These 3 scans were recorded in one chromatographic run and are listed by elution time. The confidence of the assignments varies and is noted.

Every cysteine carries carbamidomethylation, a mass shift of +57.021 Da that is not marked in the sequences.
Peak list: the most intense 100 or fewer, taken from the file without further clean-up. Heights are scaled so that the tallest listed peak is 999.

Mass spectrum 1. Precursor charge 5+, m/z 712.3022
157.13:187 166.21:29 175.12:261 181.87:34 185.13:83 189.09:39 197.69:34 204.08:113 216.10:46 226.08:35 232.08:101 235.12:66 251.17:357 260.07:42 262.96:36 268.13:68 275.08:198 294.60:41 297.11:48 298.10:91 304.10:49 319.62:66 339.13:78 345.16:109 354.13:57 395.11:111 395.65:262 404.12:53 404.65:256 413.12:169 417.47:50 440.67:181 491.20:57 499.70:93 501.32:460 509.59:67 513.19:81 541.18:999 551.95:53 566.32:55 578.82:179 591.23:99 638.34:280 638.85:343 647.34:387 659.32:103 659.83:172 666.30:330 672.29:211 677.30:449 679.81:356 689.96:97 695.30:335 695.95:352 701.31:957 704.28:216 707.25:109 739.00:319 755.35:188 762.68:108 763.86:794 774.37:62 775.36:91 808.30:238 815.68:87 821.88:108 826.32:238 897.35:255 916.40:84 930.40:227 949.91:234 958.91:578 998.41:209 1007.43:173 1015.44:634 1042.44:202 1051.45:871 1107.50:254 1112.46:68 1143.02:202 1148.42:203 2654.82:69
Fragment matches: 157.13 int(AI-CO), 175.12 y1+, 185.13 int(AI), 189.09 int(ST), 204.08 int(CA-CO), 232.08 int(CA), 251.17 y4++, 275.08 int(NC), 298.10 b2+, 319.62 b5++, 345.16 int(CAI), 354.13 b6-H2O++, 395.11 b3-H2O+, 404.12 int(CDQ), 404.65 b7-H2O++, 413.12 b3+, 440.67 b8-NH3++, 491.20 b9-NH3++, 499.70 b9++, 501.32 y4+, 513.19 a4+, 541.18 b4+, 701.31 y18+++, 707.25 b6-H2O+, 739.00 y19+++, 755.35 y12-H2O++, 762.68 y20+++, 808.30 b7-H2O+, 821.88 y13++, 826.32 b7+, 897.35 b8+, 930.40 y15++, 949.91 y16-H2O++, 958.91 y16++, 998.41 b9+, 1007.43 y17-NH3++, 1042.44 y18-H2O++, 1051.45 y18++, 1112.46 b10+
Best match: HCDQPSTATNCAIANGGCDHECQNN[+0.9840]KDGLRR [unlikely, 30%]; or HCDQPSTATNCAIANGGCDHECQNNKDGLRR at M+1 [unlikely, 30%]; or HCDQPSTATNCAIANGGCDHECQN[+0.9840]NKDGLRR [unlikely, 25%]; or HCDQPSTATNCAIANGGCDHECQ[+0.9840]NNKDGLRR [unlikely, 5%]
Protein: Vitamin K-dependent protein C (proc, A0A1S3LUK3); Taxon: Salmo salar; Neutral mass: 3556.475 Da

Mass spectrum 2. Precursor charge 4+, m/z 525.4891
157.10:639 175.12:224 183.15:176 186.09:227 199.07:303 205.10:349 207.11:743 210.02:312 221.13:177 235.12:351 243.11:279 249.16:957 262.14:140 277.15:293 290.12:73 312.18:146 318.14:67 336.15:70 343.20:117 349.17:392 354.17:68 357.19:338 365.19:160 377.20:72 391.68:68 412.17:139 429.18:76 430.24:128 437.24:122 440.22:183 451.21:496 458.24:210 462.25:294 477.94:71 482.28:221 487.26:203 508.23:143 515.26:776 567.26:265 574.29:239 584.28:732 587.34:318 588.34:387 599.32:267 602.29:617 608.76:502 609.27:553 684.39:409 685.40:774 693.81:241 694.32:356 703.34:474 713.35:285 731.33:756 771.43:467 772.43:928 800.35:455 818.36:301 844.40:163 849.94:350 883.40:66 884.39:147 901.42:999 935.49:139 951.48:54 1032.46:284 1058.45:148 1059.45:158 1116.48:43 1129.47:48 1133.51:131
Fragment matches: 262.14 y2+, 290.12 int(TMG), 318.14 int(SFT-H2O), 336.15 int(SFT), 349.17 y3+, 365.19 int(NHL), 440.22 b4-H2O+, 451.21 y8++, 458.24 b4+, 462.25 y4+, 487.26 a5+, 515.26 b5+, 567.26 y10++, 574.29 a6+, 584.28 b6-H2O+, 599.32 y5+, 602.29 b6+, 703.34 a7+, 731.33 b7+, 800.35 b8-H2O+, 818.36 b8+, 844.40 y7+, 883.40 y8-H2O+, 884.39 y8-NH3+, 901.42 y8+, 1032.46 y9+, 1116.48 y10-NH3+, 1133.51 y10+
Best match: RAETGSESFTMGMNHLSDK at M+1 [confident, 99%]
Cleavages seen: 13 of 18; Protein: Cystein proteinase inhibitor protein salarin (salarin, Q70SU8); Taxon: Salmo salar; Neutral mass: 2097.927 Da (M+1 peak); Order taken from the database: R1-T4, M13-N14, D18-K19

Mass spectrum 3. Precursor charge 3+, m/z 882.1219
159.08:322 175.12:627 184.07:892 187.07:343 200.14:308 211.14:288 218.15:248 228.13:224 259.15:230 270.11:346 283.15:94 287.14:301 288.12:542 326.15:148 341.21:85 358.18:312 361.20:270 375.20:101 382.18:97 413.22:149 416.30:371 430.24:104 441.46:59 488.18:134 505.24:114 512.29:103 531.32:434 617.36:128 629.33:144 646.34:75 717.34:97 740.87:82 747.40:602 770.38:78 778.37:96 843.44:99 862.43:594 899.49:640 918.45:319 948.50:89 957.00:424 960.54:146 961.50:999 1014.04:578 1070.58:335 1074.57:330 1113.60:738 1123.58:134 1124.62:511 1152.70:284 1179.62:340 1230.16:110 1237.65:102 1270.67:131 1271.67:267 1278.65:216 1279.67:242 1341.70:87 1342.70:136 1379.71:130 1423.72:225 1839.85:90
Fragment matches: 159.08 a2+, 175.12 y1+, 187.07 b2+, 200.14 y3-NH3++, 270.11 b3-H2O+, 288.12 b3+, 416.30 y3+, 488.18 b5-H2O+, 531.32 y4+, 629.33 y5-NH3+, 646.34 y5+, 747.40 y6+, 862.43 y7+, 948.50 y17-NH3++, 957.00 y17++, 961.50 y8+, 1074.57 y9+, 1113.60 y20++, 1278.65 y11+, 1379.71 y12+, 1423.72 b14+
Best match: DATMSILDIGLLTGFIVDTDDLKR with a sodium ion in place of a proton (+21.982 Da); the site is not settled [probable, 90%]
Neutral mass: 2643.344 Da

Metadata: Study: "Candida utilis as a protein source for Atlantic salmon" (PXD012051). Sample organism: Salmo salar. Sample conditions: material: blood plasma. The enzyme used for digestion was trypsin. Data were collected on Q Exactive.